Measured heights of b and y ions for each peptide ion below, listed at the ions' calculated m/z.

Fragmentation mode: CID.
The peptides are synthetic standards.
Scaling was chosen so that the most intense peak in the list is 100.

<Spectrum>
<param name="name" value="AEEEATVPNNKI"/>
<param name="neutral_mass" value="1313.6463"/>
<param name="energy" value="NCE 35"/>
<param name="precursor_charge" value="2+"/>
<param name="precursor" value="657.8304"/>
<mz>260.197 330.130 459.172 488.283 530.209 557.791 585.336 592.283 631.257 684.404 730.325 785.452 856.489 985.531 1055.464 1114.574</mz>
<intensity>2 3 2 1 6 3 100 3 9 9 31 8 4 2 2 2</intensity>
<label>"y2" "b3" "b4" "y4" "b5" "y10++" "y5" "b11++" "b6" "y6" "b7" "y7" "y8" "y9" "b10" "y10"</label>
</Spectrum>

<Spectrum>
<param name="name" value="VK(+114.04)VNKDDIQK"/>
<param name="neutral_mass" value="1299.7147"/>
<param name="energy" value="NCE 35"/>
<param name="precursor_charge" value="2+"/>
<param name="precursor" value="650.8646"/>
<mz>275.171 309.658 342.214 373.706 388.255 430.727 441.282 457.241 503.282 513.783 555.325 577.812 601.330 618.309 683.420 746.404 798.447 860.447 913.474 959.516 1026.558 1154.616</mz>
<intensity>5 3 21 4 36 1 19 10 46 14 12 22 61 100 10 15 28 32 54 73 39 36</intensity>
<label>"y2" "y5++" "b2" "y6++" "y3" "y7++" "b3" "b7++" "y4" "b8++" "b4" "b9++" "y9++" "y5" "b5" "y6" "b6" "y7" "b7" "y8" "b8" "b9"</label>
</Spectrum>

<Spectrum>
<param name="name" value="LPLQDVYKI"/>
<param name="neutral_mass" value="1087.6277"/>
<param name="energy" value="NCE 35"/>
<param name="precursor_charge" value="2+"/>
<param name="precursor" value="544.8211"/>
<mz>211.144 260.197 324.228 423.260 439.753 452.287 479.274 488.279 522.329 567.314 637.356 666.382 765.414 829.445 878.498 957.540 975.551</mz>
<intensity>5 6 2 7 4 3 10 100 14 9 8 8 9 29 18 14 8</intensity>
<label>"b2" "y2" "b3" "y3" "y7++" "b4" "b8++" "y8++" "y4" "b5" "y5" "b6" "y6" "b7" "y7" "b8" "y8"</label>
</Spectrum>

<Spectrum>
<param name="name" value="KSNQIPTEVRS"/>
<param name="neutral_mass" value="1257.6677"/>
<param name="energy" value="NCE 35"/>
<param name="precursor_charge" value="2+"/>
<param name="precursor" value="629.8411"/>
<mz>262.151 330.177 361.219 458.236 490.262 499.269 565.794 571.320 577.320 591.310 688.362 801.446 898.463 929.505 997.531 1043.548 1130.580</mz>
<intensity>1 4 20 1 2 1 2 20 24 3 100 15 15 5 2 8 22</intensity>
<label>"y2" "b3" "y3" "b4" "y4" "b9++" "y10++" "b5" "b10++" "y5" "y6" "y7" "b8" "y8" "b9" "y9" "y10"</label>
</Spectrum>

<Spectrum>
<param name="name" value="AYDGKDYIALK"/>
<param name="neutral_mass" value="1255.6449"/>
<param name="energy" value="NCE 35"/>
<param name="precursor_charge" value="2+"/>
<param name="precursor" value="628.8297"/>
<mz>235.108 260.197 325.643 331.234 350.135 361.708 407.156 425.755 444.318 454.266 463.716 499.235 511.779 535.251 555.777 593.311 607.381 650.278 722.408 813.341 850.503 907.525 926.425 997.463 1022.552 1110.547</mz>
<intensity>12 14 1 21 15 1 5 4 11 66 7 7 100 12 6 38 58 24 71 10 17 67 26 49 82 48</intensity>
<label>"b2" "y2" "b6++" "y3" "b3" "y6++" "b4" "y7++" "y4" "y8++" "b8++" "b9++" "y9++" "b5" "b10++" "y10++" "y5" "b6" "y6" "b7" "y7" "y8" "b8" "b9" "y9" "b10"</label>
</Spectrum>

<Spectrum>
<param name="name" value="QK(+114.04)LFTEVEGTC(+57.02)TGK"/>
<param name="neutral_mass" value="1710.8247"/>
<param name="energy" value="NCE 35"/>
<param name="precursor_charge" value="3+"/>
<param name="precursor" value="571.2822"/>
<mz>204.134 233.110 242.648 305.182 312.145 371.204 376.666 426.200 431.227 465.213 480.761 484.288 490.721 541.245 545.282 566.260 614.779 623.282 624.317 631.356 671.321 704.332 732.404 752.324 754.856 783.367 792.390 851.393 861.446 960.515 1089.557</mz>
<intensity>3 1 2 8 2 2 8 26 15 10 45 3 4 5 96 4 5 100 30 3 3 3 5 55 7 5 2 14 24 9 1</intensity>
<label>"y2" "y4++" "b3++" "y3" "y6++" "b2" "y7++" "y8++" "b6++" "y4" "b7++" "b3" "y9++" "y10++" "b8++" "y5" "y11++" "y6" "b10++" "b4" "y12++" "b11++" "b5" "y7" "b12++" "b13++" "y13++" "y8" "b6" "b7" "b8"</label>
</Spectrum>

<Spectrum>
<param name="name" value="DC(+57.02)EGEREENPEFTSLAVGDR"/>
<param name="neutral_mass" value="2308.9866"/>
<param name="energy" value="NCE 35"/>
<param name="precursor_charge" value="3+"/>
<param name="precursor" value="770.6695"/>
<mz>276.065 290.146 347.167 374.140 405.107 409.722 446.236 483.256 503.183 517.273 560.204 591.172 596.304 608.730 630.357 653.325 673.252 717.389 747.273 782.368 797.310 818.437 840.826 860.418 876.315 897.368 924.940 932.886 953.451 965.505 982.421 1005.358 1010.931 1017.972 1068.445 1094.548 1119.401 1191.600 1305.643 1345.496</mz>
<intensity>2 7 36 5 2 1 49 3 2 100 15 2 85 8 37 12 55 44 67 2 41 50 28 7 4 53 18 82 8 49 67 15 21 13 5 4 50 11 2 5</intensity>
<label>"b2" "y2" "y3" "b6++" "b3" "y8++" "y4" "y9++" "b8++" "y5" "b9++" "b5" "y11++" "b10++" "y6" "y12++" "b11++" "y7" "b6" "y14++" "b13++" "y8" "b14++" "y15++" "b7" "b15++" "y16++" "b16++" "y17++" "y9" "b17++" "b8" "b18++" "y18++" "b19++" "y10" "b9" "y11" "y12" "b11"</label>
</Spectrum>

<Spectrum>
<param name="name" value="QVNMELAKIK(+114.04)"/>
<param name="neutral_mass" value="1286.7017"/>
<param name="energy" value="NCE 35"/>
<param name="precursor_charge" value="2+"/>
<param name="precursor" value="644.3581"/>
<mz>228.134 261.156 342.177 374.240 408.253 457.742 473.218 473.773 502.335 514.284 530.795 573.372 580.329 602.260 686.456 715.344 786.381 815.499 914.476 946.539 1027.560 1060.582 1159.650</mz>
<intensity>9 62 11 58 1 2 14 7 73 5 10 100 5 16 71 15 19 52 16 17 42 45 1</intensity>
<label>"b2" "y1" "b3" "y2" "y6++" "b8++" "b4" "y7++" "y3" "b9++" "y8++" "y4" "y9++" "b5" "y5" "b6" "b7" "y6" "b8" "y7" "b9" "y8" "y9"</label>
</Spectrum>

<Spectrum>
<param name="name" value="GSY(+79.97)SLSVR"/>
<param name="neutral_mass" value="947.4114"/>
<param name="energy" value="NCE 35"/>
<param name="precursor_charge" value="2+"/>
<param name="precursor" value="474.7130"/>
<mz>145.061 175.119 274.187 361.219 388.090 402.686 446.202 561.336 588.207 675.239 774.307 804.365</mz>
<intensity>3 16 22 100 16 4 38 58 15 6 3 50</intensity>
<label>"b2" "y1" "y2" "y3" "b3" "y6++" "y7++" "y5" "b5" "b6" "b7" "y6"</label>
</Spectrum>